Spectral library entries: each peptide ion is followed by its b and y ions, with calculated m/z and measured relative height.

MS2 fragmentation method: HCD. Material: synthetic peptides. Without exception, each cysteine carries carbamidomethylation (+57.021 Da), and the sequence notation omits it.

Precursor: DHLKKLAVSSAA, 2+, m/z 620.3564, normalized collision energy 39
<pre>
• 161.092 — 21 (y2)
• 248.124 — 4 (y3)
• 253.093 — 100 (b2)
• 335.156 — 2 (y4)
• 366.177 — 31 (b3)
• 368.229 — 2 (b6++)
• 403.748 — 5 (b7++)
• 453.282 — 4 (b8++)
• 494.272 — 5 (b4)
• 496.798 — 2 (b9++)
• 540.314 — 1 (b10++)
• 622.367 — 2 (b5)
• 735.451 — 3 (b6)
• 746.441 — 1 (y8)
• 806.488 — 5 (b7)
• 874.536 — 2 (y9)
• 905.557 — 3 (b8)
</pre>

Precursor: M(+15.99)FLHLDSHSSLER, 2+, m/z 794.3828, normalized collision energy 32
<pre>
• 175.119 — 47 (y1)
• 295.111 — 33 (b2)
• 304.162 — 4 (y2)
• 408.195 — 43 (b3)
• 504.278 — 8 (y4)
• 522.259 — 4 (y9++)
• 545.254 — 22 (b4)
• 590.789 — 87 (y10++)
• 647.331 — 32 (y11++)
• 658.338 — 12 (b5)
• 720.865 — 12 (y12++)
• 728.369 — 21 (y6)
• 773.365 — 8 (b6)
• 815.401 — 63 (y7)
• 930.428 — 95 (y8)
• 1043.512 — 100 (y9)
• 1180.571 — 66 (y10)
• 1293.655 — 13 (y11)
</pre>

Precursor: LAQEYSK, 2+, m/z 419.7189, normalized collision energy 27
<pre>
• 147.113 — 11 (y1)
• 185.128 — 41 (b2)
• 234.145 — 11 (y2)
• 313.187 — 4 (b3)
• 327.658 — 5 (y5++)
• 397.208 — 20 (y3)
• 526.251 — 19 (y4)
• 654.309 — 66 (y5)
• 725.346 — 100 (y6)
</pre>

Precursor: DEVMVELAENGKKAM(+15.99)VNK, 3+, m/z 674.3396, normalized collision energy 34
<pre>
• 147.113 — 25 (y1)
• 245.077 — 100 (b2)
• 261.156 — 15 (y2)
• 344.145 — 38 (b3)
• 360.224 — 5 (y3)
• 475.186 — 5 (b4)
• 503.279 — 3 (y9++)
• 507.260 — 3 (y4)
• 567.800 — 2 (y10++)
• 578.297 — 5 (y5)
• 603.319 — 10 (y11++)
• 659.861 — 10 (y12++)
• 706.392 — 6 (y6)
• 724.382 — 14 (y13++)
• 773.917 — 18 (y14++)
• 839.437 — 14 (y15++)
• 888.971 — 4 (y16++)
• 891.508 — 5 (y8)
• 1005.551 — 3 (y9)
• 1134.594 — 5 (y10)
• 1205.631 — 3 (y11)
</pre>

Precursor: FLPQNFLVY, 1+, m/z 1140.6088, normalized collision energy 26
<pre>
• 261.160 — 3 (b2)
• 486.271 — 3 (b4)
• 600.314 — 55 (b5)
• 655.345 — 2 (y5)
• 747.382 — 35 (b6)
• 860.466 — 30 (b7)
• 880.456 — 100 (y7)
• 959.535 — 40 (b8)
• 993.540 — 2 (y8)
</pre>

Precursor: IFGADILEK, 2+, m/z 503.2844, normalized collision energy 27
<pre>
• 147.113 — 2 (y1)
• 261.160 — 18 (b2)
• 276.155 — 2 (y2)
• 318.181 — 2 (b3)
• 389.239 — 3 (y3)
• 446.742 — 8 (y8++)
• 502.324 — 3 (y4)
• 617.350 — 4 (y5)
• 688.388 — 4 (y6)
• 745.409 — 100 (y7)
• 892.477 — 44 (y8)
</pre>

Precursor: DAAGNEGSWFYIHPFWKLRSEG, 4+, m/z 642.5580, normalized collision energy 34
<pre>
• 187.071 — 100 (b2)
• 258.108 — 19 (b3)
• 315.130 — 7 (b4)
• 419.556 — 3 (y10+++)
• 429.173 — 3 (b5)
• 448.215 — 7 (y4)
• 511.605 — 2 (y12+++)
• 558.215 — 3 (b6)
• 560.301 — 33 (y9++)
• 560.628 — 4 (y13+++)
• 561.299 — 22 (y5)
• 622.654 — 4 (y14+++)
• 628.830 — 36 (y10++)
• 685.372 — 13 (y11++)
• 689.394 — 11 (y6)
• 759.373 — 2 (b19+++)
• 766.904 — 48 (y12++)
• 840.438 — 53 (y13++)
• 875.473 — 7 (y7)
• 933.478 — 16 (y14++)
• 976.994 — 8 (y15++)
• 1005.505 — 22 (y16++)
• 1022.542 — 5 (y8)
• 1070.026 — 4 (y17++)
• 1119.595 — 42 (y9)
• 1256.653 — 8 (y10)
</pre>

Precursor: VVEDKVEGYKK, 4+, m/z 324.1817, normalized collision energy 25
<pre>
• 147.113 — 26 (y1)
• 199.144 — 9 (b2)
• 219.639 — 2 (y3++)
• 248.150 — 16 (y4++)
• 275.208 — 12 (y2)
• 284.504 — 2 (y7+++)
• 312.671 — 2 (y5++)
• 322.847 — 5 (y8+++)
• 362.205 — 6 (y6++)
• 365.861 — 4 (y9+++)
• 398.884 — 39 (y10+++)
• 426.253 — 29 (y7++)
• 438.271 — 5 (y3)
• 483.766 — 70 (y8++)
• 495.293 — 30 (y4)
• 548.288 — 100 (y9++)
• 571.309 — 1 (b5)
• 624.335 — 30 (y5)
• 723.404 — 26 (y6)
• 851.499 — 2 (y7)
</pre>

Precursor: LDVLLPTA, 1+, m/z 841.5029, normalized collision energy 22
<pre>
• 288.155 — 52 (y3)
• 328.187 — 10 (b3)
• 401.239 — 12 (y4)
• 441.271 — 61 (b4)
• 514.324 — 2 (y5)
• 554.355 — 100 (b5)
• 651.408 — 3 (b6)
• 752.455 — 3 (b7)
</pre>

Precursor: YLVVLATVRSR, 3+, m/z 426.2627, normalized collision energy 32
<pre>
• 175.119 — 3 (y1)
• 262.151 — 2 (y2)
• 277.155 — 13 (b2)
• 309.688 — 1 (y5++)
• 345.206 — 5 (y6++)
• 376.223 — 1 (b3)
• 401.748 — 25 (y7++)
• 418.252 — 2 (y3)
• 451.283 — 46 (y8++)
• 500.817 — 100 (y9++)
• 517.320 — 2 (y4)
• 557.359 — 23 (y10++)
• 618.368 — 3 (y5)
• 689.405 — 8 (y6)
• 802.489 — 6 (y7)
• 901.558 — 2 (y8)
</pre>

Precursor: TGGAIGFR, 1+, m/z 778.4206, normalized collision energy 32
<pre>
• 175.119 — 65 (y1)
• 216.098 — 21 (b3)
• 287.135 — 100 (b4)
• 322.187 — 6 (y2)
• 379.209 — 10 (y3)
• 400.219 — 23 (b5)
• 457.241 — 11 (b6)
• 492.293 — 6 (y4)
• 563.330 — 4 (y5)
• 620.352 — 8 (y6)
• 677.373 — 10 (y7)
</pre>

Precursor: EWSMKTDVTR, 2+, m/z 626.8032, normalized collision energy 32
<pre>
• 175.119 — 36 (y1)
• 276.167 — 7 (y2)
• 316.129 — 11 (b2)
• 360.206 — 11 (y6++)
• 375.235 — 40 (y3)
• 403.161 — 12 (b3)
• 425.726 — 6 (y7++)
• 469.242 — 34 (y8++)
• 490.262 — 22 (y4)
• 562.282 — 22 (y9++)
• 591.310 — 85 (y5)
• 719.405 — 65 (y6)
• 850.445 — 40 (y7)
• 878.371 — 4 (b7)
• 937.477 — 100 (y8)
• 1123.556 — 3 (y9)
</pre>

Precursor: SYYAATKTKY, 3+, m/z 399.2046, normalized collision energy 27
<pre>
• 182.081 — 30 (y1)
• 251.103 — 15 (b2)
• 310.176 — 25 (y2)
• 320.687 — 4 (y5++)
• 356.205 — 18 (y6++)
• 391.724 — 36 (y7++)
• 411.224 — 13 (y3)
• 414.166 — 2 (b3)
• 473.256 — 100 (y8++)
• 539.319 — 11 (y4)
• 554.787 — 11 (y9++)
• 640.366 — 24 (y5)
• 711.404 — 62 (y6)
• 782.441 — 53 (y7)
• 945.504 — 4 (y8)
</pre>

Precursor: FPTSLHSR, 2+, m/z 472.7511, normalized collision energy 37
<pre>
• 175.119 — 15 (y1)
• 245.128 — 10 (b2)
• 256.651 — 4 (y4++)
• 262.151 — 12 (y2)
• 300.167 — 6 (y5++)
• 346.176 — 1 (b3)
• 350.690 — 8 (y6++)
• 399.210 — 46 (y3)
• 512.294 — 16 (y4)
• 599.326 — 68 (y5)
• 683.351 — 9 (b6)
• 700.374 — 100 (y6)
• 797.426 — 24 (y7)
</pre>